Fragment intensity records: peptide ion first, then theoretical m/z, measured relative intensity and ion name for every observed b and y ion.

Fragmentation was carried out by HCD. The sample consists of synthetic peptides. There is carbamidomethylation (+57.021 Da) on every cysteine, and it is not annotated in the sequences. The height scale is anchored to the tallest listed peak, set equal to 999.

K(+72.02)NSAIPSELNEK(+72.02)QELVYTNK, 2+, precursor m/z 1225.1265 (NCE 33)
147.113 <105> = y1
261.156 <241> = y2
315.166 <999> = b2
362.203 <289> = y3
402.198 <475> = b3
473.235 <645> = b4
525.267 <416> = y4
586.320 <228> = b5
624.335 <151> = y5
737.419 <159> = y6
866.462 <163> = y7
994.520 <137> = y8
1194.636 <284> = y9
1863.933 <675> = y15

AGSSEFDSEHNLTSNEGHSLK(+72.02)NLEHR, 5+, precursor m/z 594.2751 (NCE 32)
129.066 <999> = b2
156.593 <89> = y2++
175.119 <401> = y1
216.098 <284> = b3
277.656 <15> = y4++
303.130 <65> = b4
312.178 <470> = y2
334.677 <30> = y5++
402.551 <74> = y9+++
421.558 <82> = y10+++
432.173 <51> = b5
434.735 <30> = y6++
441.220 <458> = y3
464.572 <12> = y11+++
491.277 <40> = y7++
502.587 <6> = y12+++
531.597 <75> = y13+++
534.793 <124> = y8++
554.305 <138> = y4
579.241 <19> = b6
603.323 <168> = y9++
631.834 <301> = y10++
637.768 <5> = b12++
640.989 <17> = y16+++
668.347 <227> = y5
686.675 <217> = y17+++
696.355 <151> = y11++
700.635 <16> = b20+++
729.689 <27> = y18+++
753.376 <225> = y12++
758.700 <196> = y19+++
796.892 <398> = y13++
797.042 <411> = y20+++
846.065 <735> = y21+++
847.416 <564> = y14++
868.464 <88> = y6
881.861 <7> = b17++
889.079 <284> = y22+++
903.958 <75> = y15++
918.090 <138> = y23+++
947.101 <5> = y24+++
960.980 <186> = y16++
981.548 <66> = y7
1029.509 <66> = y17++
1068.580 <152> = y8
1094.031 <2> = y18++
1137.547 <20> = y19++
1150.507 <4> = b21++
1195.060 <12> = y20++
1205.639 <2> = y9
1207.528 <8> = b22++
1262.660 <2> = y10
1274.528 <14> = b12
1375.576 <2> = b13

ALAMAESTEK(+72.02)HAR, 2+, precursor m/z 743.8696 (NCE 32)
175.119 <999> = y1
185.128 <317> = b2
246.156 <31> = y2
256.166 <338> = b3
383.215 <84> = y3
387.206 <118> = b4
407.214 <61> = y6++
450.730 <12> = y7++
458.243 <100> = b5
515.252 <297> = y8++
550.770 <78> = y9++
583.331 <163> = y4
616.290 <122> = y10++
651.809 <94> = y11++
708.351 <29> = y12++
813.421 <151> = y6
900.453 <195> = y7
1029.496 <334> = y8
1100.533 <188> = y9
1231.574 <100> = y10
1302.611 <179> = y11
1312.620 <170> = b12

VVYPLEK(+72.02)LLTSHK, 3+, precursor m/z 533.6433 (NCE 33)
147.113 <77> = y1
199.144 <430> = b2
236.629 <8> = y4++
284.172 <135> = y2
293.171 <16> = y5++
362.207 <28> = b3
371.204 <146> = y3
449.771 <28> = y7++
459.260 <10> = b4
472.251 <314> = y4
514.293 <42> = y8++
570.835 <91> = y9++
572.344 <6> = b5
585.336 <279> = y5
619.361 <999> = y10++
698.420 <241> = y6
700.893 <498> = y11++
701.387 <377> = b6
750.427 <10> = y12++
898.536 <248> = y7
1027.578 <394> = y8
1140.662 <287> = y9
1237.715 <155> = y10

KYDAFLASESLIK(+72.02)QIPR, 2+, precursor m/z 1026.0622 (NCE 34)
175.119 <124> = y1
272.172 <274> = y2
292.166 <75> = b2
385.256 <96> = y3
407.193 <161> = b3
478.230 <109> = b4
513.314 <98> = y4
625.298 <128> = b5
713.430 <196> = y5
738.382 <154> = b6
809.419 <105> = b7
826.515 <134> = y6
896.451 <36> = b8
939.599 <103> = y7
1025.494 <29> = b9
1026.631 <221> = y8
1112.526 <16> = b10
1155.673 <245> = y9
1225.610 <30> = b11
1242.705 <815> = y10
1313.742 <999> = y11
1338.694 <44> = b12
1426.826 <612> = y12
1538.810 <14> = b13
1573.895 <281> = y13
1644.932 <150> = y14
1666.869 <12> = b14
1759.959 <162> = y15
1923.022 <64> = y16

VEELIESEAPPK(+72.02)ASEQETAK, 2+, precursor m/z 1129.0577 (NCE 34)
147.113 <51> = y1
229.118 <243> = b2
358.161 <378> = b3
471.245 <208> = b4
792.373 <161> = y7
863.411 <98> = y8
1160.579 <184> = y10
1257.632 <999> = y11
1328.669 <163> = y12

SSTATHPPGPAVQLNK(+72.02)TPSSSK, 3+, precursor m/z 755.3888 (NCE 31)
147.113 <397> = y1
161.092 <11> = y3++
175.071 <253> = b2
234.145 <226> = y2
293.135 <107> = b6++
347.156 <85> = b4
403.716 <28> = y7++
460.738 <95> = y8++
467.225 <135> = b10++
502.743 <167> = b11++
505.262 <999> = y5
517.280 <100> = y9++
552.278 <50> = b12++
585.263 <123> = b6
606.309 <525> = y6
616.307 <244> = b13++
729.870 <69> = b15++
743.399 <45> = y14++
779.368 <133> = b8
791.925 <16> = y15++
806.425 <236> = y7
829.928 <107> = b16++
836.390 <225> = b9
840.452 <186> = y16++
920.468 <845> = y8
1004.480 <272> = b11
1033.552 <469> = y9
1059.527 <22> = b21++
1103.548 <367> = b12
1161.611 <139> = y10
1231.607 <113> = b13
1331.717 <27> = y12
1458.734 <16> = b15